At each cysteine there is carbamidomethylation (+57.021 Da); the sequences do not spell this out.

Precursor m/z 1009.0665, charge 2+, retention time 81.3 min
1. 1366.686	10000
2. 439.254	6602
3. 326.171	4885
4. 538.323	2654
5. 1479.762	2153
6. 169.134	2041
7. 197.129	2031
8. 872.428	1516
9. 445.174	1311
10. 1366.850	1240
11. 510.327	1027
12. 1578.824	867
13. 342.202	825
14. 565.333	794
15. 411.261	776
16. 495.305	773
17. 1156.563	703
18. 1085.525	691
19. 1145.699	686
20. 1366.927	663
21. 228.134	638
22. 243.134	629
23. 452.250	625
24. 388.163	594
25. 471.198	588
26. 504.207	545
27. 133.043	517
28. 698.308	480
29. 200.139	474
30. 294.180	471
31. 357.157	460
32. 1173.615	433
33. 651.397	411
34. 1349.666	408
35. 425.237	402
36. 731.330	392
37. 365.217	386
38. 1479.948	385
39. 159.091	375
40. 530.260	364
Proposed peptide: PVELVIPIAGRPPPAASWF - probable
Modified residues: none
Error: -0.6 ppm
Backbone bonds with an ion: 5 of 18
Organism: Homo sapiens
Order not fixed by the main ion series: P1-V2, I6-R11, P12-F19
Fragment ions:
m/z 159.091: immonium W
m/z 169.134: a2
m/z 197.129: b2
m/z 243.134: int. EL
m/z 326.171: b3
m/z 342.202: int. VEL
m/z 411.261: a4
m/z 439.254: b4
m/z 495.305: int. PIAGR
m/z 510.327: a5
m/z 538.323: b5
m/z 872.428: y8
m/z 1145.699: b11

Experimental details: Source organism: Homo sapiens. Experimental condition: clinical group: histologically normal; time: adult; material: heart; extract: SDS-PAGE gel protein fractionation; method: gel fractionation, LTQ Orbitrap Elite; fraction: 02. The spectra were recorded with HCD fragmentation.